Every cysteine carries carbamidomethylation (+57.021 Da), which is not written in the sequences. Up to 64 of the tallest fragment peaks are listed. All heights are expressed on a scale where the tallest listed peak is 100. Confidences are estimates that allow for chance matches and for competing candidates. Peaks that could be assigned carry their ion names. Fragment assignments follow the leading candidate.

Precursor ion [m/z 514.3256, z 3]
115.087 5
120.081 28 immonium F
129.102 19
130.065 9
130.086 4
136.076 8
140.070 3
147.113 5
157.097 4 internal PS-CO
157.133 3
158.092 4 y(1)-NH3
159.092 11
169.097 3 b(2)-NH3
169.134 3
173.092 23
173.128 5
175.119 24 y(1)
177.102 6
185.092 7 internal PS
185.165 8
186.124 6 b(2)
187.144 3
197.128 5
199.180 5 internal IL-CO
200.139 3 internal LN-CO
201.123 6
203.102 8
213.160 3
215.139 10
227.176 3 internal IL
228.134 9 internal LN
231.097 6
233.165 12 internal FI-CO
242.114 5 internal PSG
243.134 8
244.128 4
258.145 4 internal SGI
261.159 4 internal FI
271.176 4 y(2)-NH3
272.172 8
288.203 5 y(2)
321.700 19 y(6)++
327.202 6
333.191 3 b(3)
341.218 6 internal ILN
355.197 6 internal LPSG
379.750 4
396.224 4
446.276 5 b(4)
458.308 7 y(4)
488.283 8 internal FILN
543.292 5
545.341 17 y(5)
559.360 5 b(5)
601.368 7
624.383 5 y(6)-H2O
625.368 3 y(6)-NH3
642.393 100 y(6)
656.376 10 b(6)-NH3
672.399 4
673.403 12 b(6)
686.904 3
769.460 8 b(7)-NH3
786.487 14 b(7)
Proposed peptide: GKFILNLLPSGILR (prob. 0.99)
Monoisotopic mass: 1539.9501 Da
Mass error: +3.2 ppm
Share of listed intensity explained: 64%
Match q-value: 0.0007
Protein's organism: Thermoclostridium stercorarium
Precursor neutral mass: 1539.955 Da

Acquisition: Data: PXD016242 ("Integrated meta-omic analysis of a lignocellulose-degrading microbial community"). Recorded for this sample: organism: SEM1b microbial consortium (Ruminiclostridium thermocellum, Coprothermobacter proteolyticus, Methanothermobacter thermautotrophicus and others); material: cells from culture; medium: spruce cellulose medium; time: 23 h. Enzyme used for proteolysis: trypsin. Fragmentation was carried out by HCD, with Q Exactive as the instrument.